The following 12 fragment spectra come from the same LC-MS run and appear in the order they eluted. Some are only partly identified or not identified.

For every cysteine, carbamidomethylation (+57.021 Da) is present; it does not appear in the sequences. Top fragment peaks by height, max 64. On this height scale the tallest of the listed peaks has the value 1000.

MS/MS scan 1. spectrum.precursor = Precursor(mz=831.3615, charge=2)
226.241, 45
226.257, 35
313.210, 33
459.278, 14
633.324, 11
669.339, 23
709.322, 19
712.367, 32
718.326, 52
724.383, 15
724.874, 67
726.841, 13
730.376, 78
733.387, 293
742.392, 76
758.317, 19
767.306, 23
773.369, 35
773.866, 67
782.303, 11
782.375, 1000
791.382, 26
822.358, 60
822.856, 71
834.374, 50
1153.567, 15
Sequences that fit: unassigned

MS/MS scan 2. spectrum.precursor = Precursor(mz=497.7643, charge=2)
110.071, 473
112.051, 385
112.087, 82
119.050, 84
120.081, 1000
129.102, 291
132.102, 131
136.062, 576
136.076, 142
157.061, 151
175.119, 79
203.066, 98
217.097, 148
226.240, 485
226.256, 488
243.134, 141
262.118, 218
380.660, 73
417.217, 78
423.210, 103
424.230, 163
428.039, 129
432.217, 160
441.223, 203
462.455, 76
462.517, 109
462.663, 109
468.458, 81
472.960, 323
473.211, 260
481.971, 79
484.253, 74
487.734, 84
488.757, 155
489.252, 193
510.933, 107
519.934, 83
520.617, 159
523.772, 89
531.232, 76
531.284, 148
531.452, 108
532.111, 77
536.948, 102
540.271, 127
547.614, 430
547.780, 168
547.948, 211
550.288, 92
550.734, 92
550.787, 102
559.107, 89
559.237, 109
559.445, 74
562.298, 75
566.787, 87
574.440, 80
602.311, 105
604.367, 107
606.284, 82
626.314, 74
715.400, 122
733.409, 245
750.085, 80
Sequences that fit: none found

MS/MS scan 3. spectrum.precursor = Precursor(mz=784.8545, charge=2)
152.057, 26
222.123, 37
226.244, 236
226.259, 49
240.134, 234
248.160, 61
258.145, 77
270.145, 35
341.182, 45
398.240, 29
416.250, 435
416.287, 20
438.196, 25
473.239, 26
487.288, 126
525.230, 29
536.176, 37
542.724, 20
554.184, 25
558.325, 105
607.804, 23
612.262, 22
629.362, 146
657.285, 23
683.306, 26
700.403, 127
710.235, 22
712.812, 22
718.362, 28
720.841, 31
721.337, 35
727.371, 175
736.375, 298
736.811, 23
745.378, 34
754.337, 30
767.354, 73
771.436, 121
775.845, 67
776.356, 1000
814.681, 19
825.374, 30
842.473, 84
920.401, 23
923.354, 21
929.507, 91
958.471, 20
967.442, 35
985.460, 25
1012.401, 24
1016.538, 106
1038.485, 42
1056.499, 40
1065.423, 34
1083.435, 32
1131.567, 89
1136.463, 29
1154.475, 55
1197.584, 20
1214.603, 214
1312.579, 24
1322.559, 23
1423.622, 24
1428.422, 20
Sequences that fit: no peptide assigned

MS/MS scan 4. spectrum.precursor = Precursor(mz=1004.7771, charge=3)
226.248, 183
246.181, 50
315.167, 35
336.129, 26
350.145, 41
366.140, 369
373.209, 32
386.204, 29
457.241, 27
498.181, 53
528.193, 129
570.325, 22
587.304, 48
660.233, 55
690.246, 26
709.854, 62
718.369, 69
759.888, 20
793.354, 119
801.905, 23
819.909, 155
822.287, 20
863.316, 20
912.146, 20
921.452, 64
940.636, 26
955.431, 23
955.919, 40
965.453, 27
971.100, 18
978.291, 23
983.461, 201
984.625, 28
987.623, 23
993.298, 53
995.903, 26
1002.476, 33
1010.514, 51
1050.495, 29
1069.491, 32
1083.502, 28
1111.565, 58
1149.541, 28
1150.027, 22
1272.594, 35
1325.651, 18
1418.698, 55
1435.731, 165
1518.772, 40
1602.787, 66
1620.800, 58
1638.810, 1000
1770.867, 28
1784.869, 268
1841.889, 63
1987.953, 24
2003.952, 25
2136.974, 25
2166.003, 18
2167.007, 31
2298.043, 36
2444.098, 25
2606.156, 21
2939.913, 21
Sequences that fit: no confident match

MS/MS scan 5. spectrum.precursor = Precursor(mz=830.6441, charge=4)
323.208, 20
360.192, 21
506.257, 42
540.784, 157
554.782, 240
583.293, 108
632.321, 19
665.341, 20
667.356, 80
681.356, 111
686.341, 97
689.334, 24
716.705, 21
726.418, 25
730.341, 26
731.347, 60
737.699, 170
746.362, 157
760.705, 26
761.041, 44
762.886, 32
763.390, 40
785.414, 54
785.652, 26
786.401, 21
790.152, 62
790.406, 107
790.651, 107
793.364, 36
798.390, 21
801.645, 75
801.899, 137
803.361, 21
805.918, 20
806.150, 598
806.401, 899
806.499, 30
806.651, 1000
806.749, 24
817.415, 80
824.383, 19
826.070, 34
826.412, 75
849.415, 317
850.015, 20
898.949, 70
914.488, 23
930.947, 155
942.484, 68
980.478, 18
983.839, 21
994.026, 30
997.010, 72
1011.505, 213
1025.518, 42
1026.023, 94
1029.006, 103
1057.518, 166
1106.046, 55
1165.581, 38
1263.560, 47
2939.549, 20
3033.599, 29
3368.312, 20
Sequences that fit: unassigned

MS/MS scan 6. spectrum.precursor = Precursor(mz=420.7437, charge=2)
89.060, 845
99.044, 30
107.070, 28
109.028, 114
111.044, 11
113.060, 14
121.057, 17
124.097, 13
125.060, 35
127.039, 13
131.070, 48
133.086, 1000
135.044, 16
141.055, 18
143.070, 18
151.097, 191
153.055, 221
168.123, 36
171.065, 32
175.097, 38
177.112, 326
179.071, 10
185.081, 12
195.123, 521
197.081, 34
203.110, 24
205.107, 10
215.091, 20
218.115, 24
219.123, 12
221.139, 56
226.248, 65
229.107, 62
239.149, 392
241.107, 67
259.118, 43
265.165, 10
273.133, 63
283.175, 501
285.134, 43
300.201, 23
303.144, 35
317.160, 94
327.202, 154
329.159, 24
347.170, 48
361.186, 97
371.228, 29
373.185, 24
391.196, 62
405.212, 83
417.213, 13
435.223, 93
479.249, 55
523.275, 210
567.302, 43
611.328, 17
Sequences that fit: unidentified

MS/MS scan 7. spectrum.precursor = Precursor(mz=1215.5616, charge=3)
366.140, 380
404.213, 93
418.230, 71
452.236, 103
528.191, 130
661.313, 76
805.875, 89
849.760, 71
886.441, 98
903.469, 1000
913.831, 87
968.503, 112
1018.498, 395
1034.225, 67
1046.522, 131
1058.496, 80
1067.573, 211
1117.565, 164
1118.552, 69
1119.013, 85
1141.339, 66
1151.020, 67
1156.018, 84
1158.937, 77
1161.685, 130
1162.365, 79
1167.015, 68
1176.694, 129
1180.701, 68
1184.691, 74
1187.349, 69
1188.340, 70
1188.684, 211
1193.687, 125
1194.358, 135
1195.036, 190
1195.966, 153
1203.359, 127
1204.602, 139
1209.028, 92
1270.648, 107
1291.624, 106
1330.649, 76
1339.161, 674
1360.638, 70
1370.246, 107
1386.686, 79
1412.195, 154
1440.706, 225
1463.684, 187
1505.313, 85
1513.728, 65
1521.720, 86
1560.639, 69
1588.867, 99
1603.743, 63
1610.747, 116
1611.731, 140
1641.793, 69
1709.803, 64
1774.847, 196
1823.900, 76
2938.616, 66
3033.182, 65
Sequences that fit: no confident match

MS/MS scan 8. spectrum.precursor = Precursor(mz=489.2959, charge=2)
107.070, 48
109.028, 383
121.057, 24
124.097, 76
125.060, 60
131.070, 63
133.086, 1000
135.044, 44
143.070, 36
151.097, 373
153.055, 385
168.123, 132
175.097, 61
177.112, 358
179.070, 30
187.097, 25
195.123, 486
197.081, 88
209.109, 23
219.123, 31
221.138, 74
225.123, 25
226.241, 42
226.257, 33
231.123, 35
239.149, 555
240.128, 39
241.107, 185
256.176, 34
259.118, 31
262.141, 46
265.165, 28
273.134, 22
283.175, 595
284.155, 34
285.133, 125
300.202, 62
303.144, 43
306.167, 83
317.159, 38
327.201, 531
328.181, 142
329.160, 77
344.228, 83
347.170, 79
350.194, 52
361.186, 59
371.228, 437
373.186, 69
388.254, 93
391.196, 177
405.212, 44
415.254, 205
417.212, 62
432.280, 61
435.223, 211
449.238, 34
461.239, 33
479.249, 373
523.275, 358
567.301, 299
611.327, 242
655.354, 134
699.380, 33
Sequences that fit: none found

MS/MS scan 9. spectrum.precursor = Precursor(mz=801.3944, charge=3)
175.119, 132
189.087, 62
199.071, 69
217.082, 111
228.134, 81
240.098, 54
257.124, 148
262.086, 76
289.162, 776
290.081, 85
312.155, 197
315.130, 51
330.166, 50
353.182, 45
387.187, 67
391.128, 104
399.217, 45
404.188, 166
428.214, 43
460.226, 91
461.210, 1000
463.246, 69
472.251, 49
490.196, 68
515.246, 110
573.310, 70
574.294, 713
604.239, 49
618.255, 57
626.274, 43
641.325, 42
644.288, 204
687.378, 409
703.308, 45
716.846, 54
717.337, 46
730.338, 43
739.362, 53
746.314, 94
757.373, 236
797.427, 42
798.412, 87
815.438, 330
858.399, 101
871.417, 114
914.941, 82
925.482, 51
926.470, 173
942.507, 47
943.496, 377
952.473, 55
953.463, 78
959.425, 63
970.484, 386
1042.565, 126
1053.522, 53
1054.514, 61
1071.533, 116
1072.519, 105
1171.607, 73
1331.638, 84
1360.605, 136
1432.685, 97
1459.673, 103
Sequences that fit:
1. DTLGQEINVTCEVQQLLGNNR isolated at M+1 [fairly confident]
Monoisotopic mass: 2400.1703 Da | Cleavages seen: 15 of 20 | Residues the ladder does not order: D1-T2, C11-E12, Q14-L16, G18-N19
Identified fragments:
175.119,y1
289.162,y2
460.226,y4
573.310,y5
942.507,y8
217.082,b2
330.166,b3
387.187,b4
515.246,b5
644.288,b6
757.373,b7
871.417,b8
970.484,b9
1071.533,b10
1360.605,b12
1459.673,b13
797.427,y7-NH3
399.217,y7-NH3(2+)
925.482,y8-NH3
463.246,y8-NH3(2+)
199.071,b2-H2O
312.155,b3-H2O
626.274,b6-H2O
739.362,b7-H2O
952.473,b9-H2O
953.463,b9-NH3
1053.522,b10-H2O
1054.514,b10-NH3
189.087,a2
228.134,int IN
257.124,int QQ
262.086,int TC
290.081,int CE
315.130,int GQE
391.128,int TCE
428.214,int LGQE
490.196,int VTCE

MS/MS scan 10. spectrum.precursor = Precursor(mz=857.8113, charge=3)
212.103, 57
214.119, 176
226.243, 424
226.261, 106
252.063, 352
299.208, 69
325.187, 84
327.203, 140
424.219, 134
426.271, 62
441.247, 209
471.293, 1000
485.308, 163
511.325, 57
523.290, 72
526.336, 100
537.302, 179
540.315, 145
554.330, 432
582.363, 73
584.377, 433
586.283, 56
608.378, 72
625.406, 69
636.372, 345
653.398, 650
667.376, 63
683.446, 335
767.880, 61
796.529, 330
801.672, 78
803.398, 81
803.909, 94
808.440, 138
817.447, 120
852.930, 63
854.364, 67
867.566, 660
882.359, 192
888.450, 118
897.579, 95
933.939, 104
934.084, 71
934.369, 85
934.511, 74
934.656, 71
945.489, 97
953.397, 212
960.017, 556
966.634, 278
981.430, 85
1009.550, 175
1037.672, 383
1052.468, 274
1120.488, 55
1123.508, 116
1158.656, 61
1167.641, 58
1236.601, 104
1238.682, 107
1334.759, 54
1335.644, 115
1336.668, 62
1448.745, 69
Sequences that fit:
1. IANALAVM[+15.9949]GQASLEDKIIASIGLEK [doubtful]
Identified fragments:
960.017,y18(2+)
1009.550,y19(2+)
554.330,b6
653.398,b7
537.302,b6-NH3
636.372,b7-NH3
526.336,a6
625.406,a7

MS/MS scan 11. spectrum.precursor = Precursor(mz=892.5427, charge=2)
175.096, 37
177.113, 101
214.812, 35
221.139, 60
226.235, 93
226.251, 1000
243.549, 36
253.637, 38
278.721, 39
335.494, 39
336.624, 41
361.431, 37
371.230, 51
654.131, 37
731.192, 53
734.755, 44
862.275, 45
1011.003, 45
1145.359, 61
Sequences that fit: none found

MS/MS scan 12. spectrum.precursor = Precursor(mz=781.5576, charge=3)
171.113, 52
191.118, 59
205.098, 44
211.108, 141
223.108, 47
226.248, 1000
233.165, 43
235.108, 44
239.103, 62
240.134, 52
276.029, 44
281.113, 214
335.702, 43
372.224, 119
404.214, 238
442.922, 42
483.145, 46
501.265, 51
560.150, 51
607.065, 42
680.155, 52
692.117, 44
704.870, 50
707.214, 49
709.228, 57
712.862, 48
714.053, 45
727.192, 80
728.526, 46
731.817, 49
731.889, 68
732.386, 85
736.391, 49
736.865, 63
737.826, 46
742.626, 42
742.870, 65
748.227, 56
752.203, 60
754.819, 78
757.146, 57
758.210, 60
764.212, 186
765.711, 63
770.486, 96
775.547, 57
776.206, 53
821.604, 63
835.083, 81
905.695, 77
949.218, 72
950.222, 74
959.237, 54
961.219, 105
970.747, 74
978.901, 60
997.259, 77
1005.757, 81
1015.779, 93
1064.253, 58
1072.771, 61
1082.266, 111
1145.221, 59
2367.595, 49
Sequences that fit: no peptide assigned

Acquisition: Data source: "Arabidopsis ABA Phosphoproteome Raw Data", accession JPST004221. Biological source: Arabidopsis thaliana. Phosphopeptides enriched by HAMMOC (hydroxy acid-modified metal oxide chromatography); label-free quantification by data-dependent acquisition on a Q Exactive. The proteins had been digested by trypsin. Spectra were acquired by HCD fragmentation; the instrument was Q Exactive.